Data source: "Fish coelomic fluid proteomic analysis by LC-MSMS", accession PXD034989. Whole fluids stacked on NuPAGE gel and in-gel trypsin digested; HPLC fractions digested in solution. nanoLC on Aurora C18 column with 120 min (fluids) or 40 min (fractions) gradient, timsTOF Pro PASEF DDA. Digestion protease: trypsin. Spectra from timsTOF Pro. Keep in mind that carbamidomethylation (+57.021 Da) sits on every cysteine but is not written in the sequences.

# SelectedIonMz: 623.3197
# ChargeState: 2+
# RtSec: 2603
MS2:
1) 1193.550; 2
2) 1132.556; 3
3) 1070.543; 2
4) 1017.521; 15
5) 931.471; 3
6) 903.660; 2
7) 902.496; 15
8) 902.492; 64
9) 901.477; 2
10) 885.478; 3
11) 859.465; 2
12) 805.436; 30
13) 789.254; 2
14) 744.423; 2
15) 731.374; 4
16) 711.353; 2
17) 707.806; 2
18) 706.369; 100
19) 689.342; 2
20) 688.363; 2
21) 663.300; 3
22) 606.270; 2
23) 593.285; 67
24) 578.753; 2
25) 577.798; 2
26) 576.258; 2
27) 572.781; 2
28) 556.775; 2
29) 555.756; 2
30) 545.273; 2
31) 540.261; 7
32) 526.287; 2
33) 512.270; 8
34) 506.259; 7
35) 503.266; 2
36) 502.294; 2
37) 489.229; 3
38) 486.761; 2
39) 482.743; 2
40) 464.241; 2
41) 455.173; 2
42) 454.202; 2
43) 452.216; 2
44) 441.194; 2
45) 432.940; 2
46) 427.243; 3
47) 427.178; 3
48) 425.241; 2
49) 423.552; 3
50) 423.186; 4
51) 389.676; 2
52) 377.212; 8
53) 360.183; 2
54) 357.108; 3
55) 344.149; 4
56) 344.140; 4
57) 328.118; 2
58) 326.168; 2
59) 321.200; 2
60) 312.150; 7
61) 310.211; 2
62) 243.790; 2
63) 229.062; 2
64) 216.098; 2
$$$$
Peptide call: LDDPVISETTR (99%)
Molecular formula: C52H88N14O21 | Bond coverage: 8 of 10 | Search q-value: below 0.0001 | Precursor neutral mass: 1244.625 Da | Residues the ladder does not order: T9-R11
What each peak is: 310.211 [int. PVI]; 344.149 [b3]; 360.183 [y3-NH3]; 377.212 [y3]; 423.186 [b4-H2O]; 427.178 [int. DDPV]; 441.194 [b4]; 489.229 [y4-NH3]; 506.259 [y4]; 512.270 [a5]; 526.287 [int. PVISE]; 540.261 [b5]; 576.258 [y5-NH3]; 593.285 [y5]; 688.363 [y6-H2O]; 689.342 [y6-NH3]; 706.369 [y6]; 805.436 [y7]; 885.478 [y8-NH3]; 902.492 [y8]; 1017.521 [y9]; 1132.556 [y10]